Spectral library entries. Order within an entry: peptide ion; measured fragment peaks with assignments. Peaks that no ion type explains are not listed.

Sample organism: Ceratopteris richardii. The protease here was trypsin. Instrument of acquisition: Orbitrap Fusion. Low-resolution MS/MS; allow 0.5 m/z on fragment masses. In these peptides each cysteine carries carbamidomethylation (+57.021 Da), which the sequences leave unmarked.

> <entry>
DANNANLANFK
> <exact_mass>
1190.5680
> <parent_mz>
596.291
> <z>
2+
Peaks
	294.15=18 [y2]
	398.22=10 [b4-NH3]
	408.14=55 [y3]
	415.22=14 [b4]
	469.15=13 [b5-NH3]
	479.29=70 [y4]
	486.02=32 [b5]
	503.37=66 [y9++]
	586.99=100 [precursor-H2O++]
	688.36=11 [y6-H2O]
	696.26=22 [b7-NH3]
	697.18=11 [b7-NH3 isotope]
	706.34=66 [y6]
	707.36=20 [y6 isotope]
	713.32=26 [b7]
	767.32=25 [b8-NH3]
	777.39=40 [y7]
	778.29=15 [y7 isotope]
	784.36=24 [b8]
	891.55=14 [y8]
	1045.38=11 [b10]
END
Conf.: confident

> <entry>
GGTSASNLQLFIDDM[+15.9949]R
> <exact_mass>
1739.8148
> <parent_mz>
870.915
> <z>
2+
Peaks
	552.15=83 [y4]
	665.28=87 [y5]
	670.35=17 [b8-H2O]
	671.22=24 [b8-NH3]
	812.33=100 [y6]
	813.25=41 [y6 isotope]
	816.26=20 [b9]
	861.89=23 [precursor-H2O++]
	911.44=27 [b10-H2O]
	912.40=30 [b10-NH3]
	925.41=68 [y7]
	926.44=25 [y7 isotope]
	1053.47=70 [y8]
	1054.47=28 [y8 isotope]
	1058.44=23 [b11-H2O]
	1076.57=32 [b11]
	1166.55=26 [y9]
	1167.42=22 [y9 isotope]
	1171.58=43 [b12-H2O]
	1172.62=39 [b12-H2O isotope]
	1189.50=37 [b12]
	1190.53=16 [b12 isotope]
	1367.59=37 [y11]
	1368.64=16 [y11 isotope]
END
Conf.: confident

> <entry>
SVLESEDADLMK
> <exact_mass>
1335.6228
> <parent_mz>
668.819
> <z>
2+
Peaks
	278.13=5 [y2]
	300.16=11 [b3]
	391.23=6 [y3]
	429.12=17 [b4]
	506.21=10 [y4]
	516.26=10 [b5]
	566.85=24 [y10-H2O++]
	575.89=100 [y10++]
	577.18=13 [y5]
	627.35=6 [b6-H2O]
	659.60=69 [precursor-H2O++]
	692.33=15 [y6]
	821.35=13 [y7]
	831.33=10 [b8]
	890.40=9 [y8-H2O]
	908.34=77 [y8]
	909.40=26 [y8 isotope]
	946.46=13 [b9]
	1037.40=52 [y9]
	1038.44=16 [y9 isotope]
	1059.52=10 [b10]
	1150.39=59 [y10]
	1151.42=25 [y10 isotope]
	1190.52=12 [b11]
END
Conf.: confident

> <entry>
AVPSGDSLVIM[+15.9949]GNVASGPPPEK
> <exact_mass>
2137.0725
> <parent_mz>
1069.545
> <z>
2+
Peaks
	624.35=27 [y6]
	711.31=13 [y7]
	782.32=15 [y8]
	881.29=16 [y9]
	939.28=9 [b10]
	984.98=100 [y20++]
	995.49=10 [y10]
	1052.47=20 [y11]
	1053.57=10 [y11 isotope]
	1199.56=37 [y12]
	1312.60=28 [y13]
	1313.68=17 [y13 isotope]
	1356.58=15 [b14]
	1411.72=15 [y14]
	1514.76=14 [b16]
	1524.74=8 [y15]
	1611.69=32 [y16]
END
Conf.: confident